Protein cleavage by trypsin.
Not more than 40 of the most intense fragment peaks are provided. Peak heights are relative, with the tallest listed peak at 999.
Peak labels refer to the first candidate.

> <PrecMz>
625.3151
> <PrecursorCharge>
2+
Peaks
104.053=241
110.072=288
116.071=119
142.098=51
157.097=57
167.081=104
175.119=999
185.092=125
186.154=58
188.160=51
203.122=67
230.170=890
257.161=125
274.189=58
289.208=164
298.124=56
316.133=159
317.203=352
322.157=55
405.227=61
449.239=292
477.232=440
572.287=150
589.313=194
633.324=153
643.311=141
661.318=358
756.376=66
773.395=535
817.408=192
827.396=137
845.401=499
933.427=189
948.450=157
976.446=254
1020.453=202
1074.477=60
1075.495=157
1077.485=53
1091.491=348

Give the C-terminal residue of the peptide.
R = arginine.

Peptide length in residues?
The peptide is 9 residues long.

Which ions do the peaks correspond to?
175.119 -> y1 +R; 274.189 -> y2 +V; 405.227 -> y3 +M; 589.313 -> y5 +PS; 773.395 -> y7 +PS; 933.427 -> y8 +C[Carbamidomethyl]; 317.203 -> b1 +[TMT6plex]-S; 477.232 -> b2 +C[Carbamidomethyl]; 661.318 -> b4 +PS; 845.401 -> b6 +PS; 976.446 -> b7 +M; 257.161 -> y2-NH3; 572.287 -> y5-NH3; 756.376 -> y7-NH3; 643.311 -> b4-H2O; 827.396 -> b6-H2O; 289.208 -> a1; 449.239 -> a2; 633.324 -> a4; 817.408 -> a6; 948.450 -> a7; 157.097 -> int. PS-CO; 167.081 -> int. PS-H2O; 185.092 -> int. PS; 298.124 -> int. PSM-H2O; 316.133 -> int. PSM; 104.053 -> imm M; 230.170 -> tag ion

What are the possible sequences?
[TMT6plex]-SC[Carbamidomethyl]PSPSMVR
Certainty: 99%

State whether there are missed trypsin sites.
The peptide contains none.

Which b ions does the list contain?
b1, b2, b4, b6 and b7.

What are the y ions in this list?
y1, y2, y3, y5, y7 and y8.